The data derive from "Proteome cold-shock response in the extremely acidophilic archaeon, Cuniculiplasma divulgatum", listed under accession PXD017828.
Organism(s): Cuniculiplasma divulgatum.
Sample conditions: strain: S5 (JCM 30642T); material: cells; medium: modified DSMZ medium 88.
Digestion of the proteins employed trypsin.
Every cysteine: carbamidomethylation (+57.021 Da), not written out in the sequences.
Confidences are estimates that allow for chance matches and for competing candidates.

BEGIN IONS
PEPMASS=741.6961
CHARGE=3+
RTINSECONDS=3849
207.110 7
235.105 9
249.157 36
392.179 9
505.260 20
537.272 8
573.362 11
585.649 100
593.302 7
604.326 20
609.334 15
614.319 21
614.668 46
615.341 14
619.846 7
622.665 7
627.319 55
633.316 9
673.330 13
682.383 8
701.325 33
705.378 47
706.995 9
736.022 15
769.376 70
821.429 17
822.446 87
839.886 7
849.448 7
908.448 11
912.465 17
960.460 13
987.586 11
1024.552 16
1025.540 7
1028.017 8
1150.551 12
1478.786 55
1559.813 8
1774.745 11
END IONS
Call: RLEDQFGNINQSLDEFAAR [0.90]
Modified residues: none
Precursor mass error: -2.3 ppm
Cleavages seen: 5 of 18
Protein match: Predicted ESCRT-III/Snf7 family cell division protein (CPM_1154, A0A1N5UYE3)
Residues: 138-156
Taxon: Cuniculiplasma divulgatum
Peak labels: b9^2 at 537.272, y5 at 593.302, precursor-NH3^3 at 736.022, y7 at 821.429, y8 at 908.448, b8 at 960.460, y10 at 1150.551